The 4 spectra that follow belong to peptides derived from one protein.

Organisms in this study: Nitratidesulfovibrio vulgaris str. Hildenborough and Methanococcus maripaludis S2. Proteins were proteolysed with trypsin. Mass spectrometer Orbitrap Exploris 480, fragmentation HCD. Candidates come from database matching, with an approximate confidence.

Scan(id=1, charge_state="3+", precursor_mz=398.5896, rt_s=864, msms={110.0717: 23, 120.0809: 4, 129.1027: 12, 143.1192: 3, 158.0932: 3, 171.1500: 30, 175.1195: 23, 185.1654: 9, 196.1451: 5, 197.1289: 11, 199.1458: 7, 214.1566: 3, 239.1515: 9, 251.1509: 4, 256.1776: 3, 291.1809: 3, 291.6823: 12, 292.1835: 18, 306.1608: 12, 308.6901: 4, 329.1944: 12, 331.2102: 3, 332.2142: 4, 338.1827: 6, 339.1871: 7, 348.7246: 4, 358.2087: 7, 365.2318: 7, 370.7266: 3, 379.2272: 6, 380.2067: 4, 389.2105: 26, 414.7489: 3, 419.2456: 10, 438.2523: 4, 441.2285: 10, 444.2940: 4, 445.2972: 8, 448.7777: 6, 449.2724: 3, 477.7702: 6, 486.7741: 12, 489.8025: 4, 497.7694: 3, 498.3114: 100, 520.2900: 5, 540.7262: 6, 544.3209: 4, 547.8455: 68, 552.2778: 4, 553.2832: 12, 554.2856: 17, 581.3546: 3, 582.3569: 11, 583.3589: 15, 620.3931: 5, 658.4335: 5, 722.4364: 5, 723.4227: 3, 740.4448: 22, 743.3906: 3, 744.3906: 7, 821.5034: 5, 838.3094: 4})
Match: VVVRPVGNVVR (confidence 99%)
Identified fragments: y(1)-NH3+ 158.0932; a(2)+ 171.1500; y(1)+ 175.1195; int(PV) 197.1289; b(2)+ 199.1458; y(2)-H2O+ 256.1776; y(7)++ 370.7266; y(8)++ 448.7777; y(9)-NH3++ 489.8025; y(9)++ 498.3114; y(5)+ 544.3209; y(10)++ 547.8455; y(7)-NH3+ 723.4227; y(7)+ 740.4448; b(8)+ 821.5034

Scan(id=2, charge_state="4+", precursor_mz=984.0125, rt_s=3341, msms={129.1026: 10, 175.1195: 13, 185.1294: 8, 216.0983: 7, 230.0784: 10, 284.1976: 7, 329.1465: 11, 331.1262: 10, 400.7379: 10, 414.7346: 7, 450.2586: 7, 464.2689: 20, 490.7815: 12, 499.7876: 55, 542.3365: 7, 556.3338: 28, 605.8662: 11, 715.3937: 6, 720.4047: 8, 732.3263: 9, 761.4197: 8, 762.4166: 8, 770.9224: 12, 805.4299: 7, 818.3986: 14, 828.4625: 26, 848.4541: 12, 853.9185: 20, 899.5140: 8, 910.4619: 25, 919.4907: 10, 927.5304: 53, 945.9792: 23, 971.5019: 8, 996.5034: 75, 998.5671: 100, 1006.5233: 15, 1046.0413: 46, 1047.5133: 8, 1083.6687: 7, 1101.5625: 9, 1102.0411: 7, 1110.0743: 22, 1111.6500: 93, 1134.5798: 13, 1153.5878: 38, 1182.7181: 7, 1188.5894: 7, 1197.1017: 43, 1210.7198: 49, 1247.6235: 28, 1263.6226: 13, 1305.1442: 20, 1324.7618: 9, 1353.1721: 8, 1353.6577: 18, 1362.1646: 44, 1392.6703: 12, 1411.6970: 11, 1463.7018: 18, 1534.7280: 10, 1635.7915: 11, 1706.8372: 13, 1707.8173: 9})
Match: SGTALREIVALVNDTSSQVTAIATAAEEQSASSEEIKR (confidence 99%)
Identified fragments: y(1)+ 175.1195; int(AL) 185.1294; int(SQ) 216.0983; int(ND) 230.0784; int(IVA) 284.1976; int(VND) 329.1465; int(NDT) 331.1262; b(8)++ 414.7346; b(9)++ 464.2689; b(10)-H2O++ 490.7815; b(10)++ 499.7876; b(11)++ 556.3338; b(12)++ 605.8662; b(14)++ 720.4047; y(6)+ 761.4197; b(15)-NH3++ 762.4166; b(15)++ 770.9224; b(16)-H2O++ 805.4299; y(15)++ 818.3986; b(8)+ 828.4625; y(7)+ 848.4541; y(16)++ 853.9185; y(17)++ 910.4619; y(8)+ 919.4907; b(9)+ 927.5304; y(18)++ 945.9792; y(19)++ 996.5034; b(10)+ 998.5671; y(9)+ 1006.5233; y(20)++ 1046.0413; y(21)-NH3++ 1101.5625; y(21)++ 1110.0743; b(11)+ 1111.6500; y(10)+ 1134.5798; y(22)++ 1153.5878; y(23)-NH3++ 1188.5894; y(23)++ 1197.1017; b(12)+ 1210.7198; y(24)++ 1247.6235; y(11)+ 1263.6226; y(25)++ 1305.1442; b(13)+ 1324.7618; y(26)-NH3++ 1353.6577; y(26)++ 1362.1646; y(12)+ 1392.6703; y(27)++ 1411.6970; y(13)+ 1463.7018; y(14)+ 1534.7280; y(15)+ 1635.7915; y(16)+ 1706.8372

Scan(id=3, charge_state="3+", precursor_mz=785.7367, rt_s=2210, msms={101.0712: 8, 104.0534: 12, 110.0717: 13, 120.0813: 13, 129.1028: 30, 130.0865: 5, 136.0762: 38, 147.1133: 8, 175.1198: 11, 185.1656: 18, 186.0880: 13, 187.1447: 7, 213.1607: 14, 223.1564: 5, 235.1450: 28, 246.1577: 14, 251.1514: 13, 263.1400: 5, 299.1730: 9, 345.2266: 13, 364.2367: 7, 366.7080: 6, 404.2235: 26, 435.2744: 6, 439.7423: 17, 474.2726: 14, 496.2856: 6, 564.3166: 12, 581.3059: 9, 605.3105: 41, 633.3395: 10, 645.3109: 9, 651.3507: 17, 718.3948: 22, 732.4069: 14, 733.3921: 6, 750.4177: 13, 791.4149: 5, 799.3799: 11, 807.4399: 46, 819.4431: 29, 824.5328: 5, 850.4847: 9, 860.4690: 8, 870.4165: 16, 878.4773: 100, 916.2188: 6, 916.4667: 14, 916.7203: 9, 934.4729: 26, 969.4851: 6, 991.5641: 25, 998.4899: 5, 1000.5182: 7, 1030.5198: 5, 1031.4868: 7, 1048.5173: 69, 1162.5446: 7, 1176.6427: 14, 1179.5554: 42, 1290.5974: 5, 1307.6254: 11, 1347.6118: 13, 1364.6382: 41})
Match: HLIAESVGAIGQMNDTIMEVAR (confidence 99%)
Identified fragments: immonium Q 101.0712; immonium M 104.0534; immonium H 110.0717; y(1)+ 175.1198; int(GQ) 186.0880; a(2)+ 223.1564; y(2)+ 246.1577; b(2)+ 251.1514; int(IGQ) 299.1730; y(3)+ 345.2266; b(3)+ 364.2367; b(7)-H2O++ 366.7080; b(8)++ 404.2235; b(4)+ 435.2744; b(9)++ 439.7423; y(4)+ 474.2726; b(10)++ 496.2856; b(5)+ 564.3166; y(5)+ 605.3105; b(6)-H2O+ 633.3395; y(11)-H2O++ 645.3109; b(6)+ 651.3507; y(6)+ 718.3948; b(7)-H2O+ 732.4069; b(7)+ 750.4177; b(8)+ 807.4399; y(7)+ 819.4431; a(9)+ 850.4847; b(9)-H2O+ 860.4690; b(9)+ 878.4773; y(8)-H2O+ 916.4667; y(8)+ 934.4729; b(10)+ 991.5641; y(9)-NH3+ 1031.4868; y(9)+ 1048.5173; b(12)+ 1176.6427; y(10)+ 1179.5554; y(11)-NH3+ 1290.5974; y(11)+ 1307.6254; y(12)-NH3+ 1347.6118; y(12)+ 1364.6382

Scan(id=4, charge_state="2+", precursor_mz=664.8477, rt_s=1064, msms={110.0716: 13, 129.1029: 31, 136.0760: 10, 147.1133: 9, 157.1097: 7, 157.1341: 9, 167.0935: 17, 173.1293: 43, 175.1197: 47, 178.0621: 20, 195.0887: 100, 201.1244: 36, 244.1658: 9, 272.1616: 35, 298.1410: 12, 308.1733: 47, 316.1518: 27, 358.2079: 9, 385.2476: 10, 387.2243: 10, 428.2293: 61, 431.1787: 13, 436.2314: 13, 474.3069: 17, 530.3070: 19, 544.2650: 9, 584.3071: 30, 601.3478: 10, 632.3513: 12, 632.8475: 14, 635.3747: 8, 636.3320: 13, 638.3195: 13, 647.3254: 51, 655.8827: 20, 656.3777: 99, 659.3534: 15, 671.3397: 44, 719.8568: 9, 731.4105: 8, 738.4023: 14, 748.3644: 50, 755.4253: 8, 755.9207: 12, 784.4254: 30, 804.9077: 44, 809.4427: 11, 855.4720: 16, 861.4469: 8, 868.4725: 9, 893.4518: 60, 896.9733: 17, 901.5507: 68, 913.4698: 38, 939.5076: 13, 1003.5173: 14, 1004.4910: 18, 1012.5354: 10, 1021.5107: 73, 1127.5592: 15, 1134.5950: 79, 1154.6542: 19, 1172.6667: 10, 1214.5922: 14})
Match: GHLQSFEAINGR (confidence 90%)
Identified fragments: immonium H 110.0716; y(1)-H2O+ 157.1097; a(2)+ 167.0935; y(1)+ 175.1197; b(2)+ 195.0887; b(3)+ 308.1733; b(4)+ 436.2314; y(5)+ 530.3070; y(11)++ 636.3320; y(6)+ 659.3534; y(8)+ 893.4518; y(9)-NH3+ 1004.4910; y(9)+ 1021.5107; y(10)+ 1134.5950
Probably mixed in: TVAIIGYGSQGHAHAQNLR/3 at m/z 665.02, with b(2)+ 201.1244; b(3)+ 272.1616; b(4)+ 385.2476; y(5)+ 601.3478; y(6)+ 738.4023; y(7)+ 809.4427; y(9)+ 1003.5173

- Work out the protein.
  Methyl-accepting chemotaxis protein (DVU_0935, Q72DJ4, Nitratidesulfovibrio vulgaris).

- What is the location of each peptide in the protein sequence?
  GHLQSFEAINGR (133-144), VVVRPVGNVVR (370-380), HLIAESVGAIGQMNDTIMEVAR (592-613), SGTALREIVALVNDTSSQVTAIATAAEEQSASSEEIKR (758-795).

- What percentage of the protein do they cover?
  83 of 834 residues, which is 10%.